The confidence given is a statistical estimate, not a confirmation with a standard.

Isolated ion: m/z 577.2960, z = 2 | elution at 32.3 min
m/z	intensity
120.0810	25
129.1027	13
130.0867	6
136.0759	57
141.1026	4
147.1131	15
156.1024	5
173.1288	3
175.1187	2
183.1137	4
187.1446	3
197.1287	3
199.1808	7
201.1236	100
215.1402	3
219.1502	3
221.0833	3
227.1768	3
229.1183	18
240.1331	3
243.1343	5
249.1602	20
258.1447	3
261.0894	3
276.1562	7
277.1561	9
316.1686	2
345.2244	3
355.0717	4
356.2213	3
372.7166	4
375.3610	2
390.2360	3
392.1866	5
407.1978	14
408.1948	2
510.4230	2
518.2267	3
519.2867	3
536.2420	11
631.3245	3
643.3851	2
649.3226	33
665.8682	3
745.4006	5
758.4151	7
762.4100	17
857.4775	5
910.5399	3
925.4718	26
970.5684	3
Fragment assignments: 147.1131 -> y(1), 276.1562 -> y(2), 407.1978 -> y(3), 536.2420 -> y(4), 649.3226 -> y(5), 762.4100 -> y(6), 925.4718 -> y(7), 229.1183 -> b(2), 392.1866 -> b(3), 129.1027 -> y(1)-H2O, 130.0867 -> y(1)-NH3, 258.1447 -> y(2)-H2O, 518.2267 -> y(4)-H2O, 201.1236 -> a(2), 199.1808 -> II-CO internal, 215.1402 -> IE-CO internal, 227.1768 -> II internal, 243.1343 -> IE internal, 249.1602 -> IY-CO internal, 261.0894 -> EM internal, 277.1561 -> IY internal, 356.2213 -> IIE internal, 519.2867 -> YIIE internal, 136.0759 -> Imm-Y
What it could be:
1) DIYIIEMEK, high
Modifications: none
Elemental formula: C52H84N10O17S
Calculated mass: 1152.5737 Da
Precursor mass error: +3.3 ppm
Bonds covered: 7 of 8
Order not shown by the fragments: D1-I2

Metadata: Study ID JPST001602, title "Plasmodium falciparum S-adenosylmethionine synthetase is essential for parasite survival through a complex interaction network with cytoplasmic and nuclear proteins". The enzyme used for digestion was trypsin. Note that fragmentation was by HCD.